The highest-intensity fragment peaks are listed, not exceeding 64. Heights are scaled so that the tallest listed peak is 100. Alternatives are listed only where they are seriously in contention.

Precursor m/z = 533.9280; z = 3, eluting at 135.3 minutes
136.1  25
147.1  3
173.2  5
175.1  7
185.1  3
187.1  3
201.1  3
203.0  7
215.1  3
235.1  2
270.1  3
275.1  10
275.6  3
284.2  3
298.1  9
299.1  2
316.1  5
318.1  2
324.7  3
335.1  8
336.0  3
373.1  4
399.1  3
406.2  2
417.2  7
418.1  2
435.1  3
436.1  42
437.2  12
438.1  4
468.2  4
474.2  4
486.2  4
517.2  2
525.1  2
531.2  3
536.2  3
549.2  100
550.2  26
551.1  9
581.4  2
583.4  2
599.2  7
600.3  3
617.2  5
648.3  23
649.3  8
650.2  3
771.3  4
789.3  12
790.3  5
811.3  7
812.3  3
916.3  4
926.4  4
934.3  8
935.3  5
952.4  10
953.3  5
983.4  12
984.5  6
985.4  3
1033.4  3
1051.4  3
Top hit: DSLTSLGDYVLTC(+57.02)R
Confidence: confident
Molecular formula: C67H110N18O25S
Calculated monoisotopic mass: 1598.7610 Da
Intensity explained: 77%
From protein: SH2 domain-containing protein 3C (Sh2d3c, Q9QZS8)
Protein's organism: Mus musculus
Measured neutral mass: 1598.762 Da
Residues the ladder does not order: D1-S2, S5-L6, C13-R14
Annotated peaks: [(335.1, "y2"), (436.1, "y3"), (549.2, "y4"), (275.1, "y4++"), (648.3, "y5"), (811.3, "y6"), (406.2, "y6++"), (926.4, "y7"), (983.4, "y8"), (203.0, "b2"), (316.1, "b3"), (417.2, "b4"), (617.2, "b6"), (789.3, "b8"), (952.4, "b9"), (1051.4, "b10"), (318.1, "y2-NH3"), (185.1, "b2-H2O"), (298.1, "b3-H2O"), (399.1, "b4-H2O"), (486.2, "b5-H2O"), (599.2, "b6-H2O"), (771.3, "b8-H2O"), (136.1, "imm. Y"), (437.2, "y3 isotope"), (550.2, "y4 isotope"), (600.3, "b6-H2O isotope"), (649.3, "y5 isotope"), (790.3, "b8 isotope"), (812.3, "y6 isotope"), (953.3, "b9 isotope"), (984.5, "y8 isotope")]

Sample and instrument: Species: Mus musculus. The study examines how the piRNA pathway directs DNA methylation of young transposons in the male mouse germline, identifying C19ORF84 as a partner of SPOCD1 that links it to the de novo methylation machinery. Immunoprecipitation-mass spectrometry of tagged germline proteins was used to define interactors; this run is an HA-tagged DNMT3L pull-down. Proteins were cut into peptides with trypsin. The measurements used Orbitrap Fusion Lumos as the mass spectrometer and HCD for fragmentation. Low-resolution MS/MS; allow 0.5 m/z on fragment masses.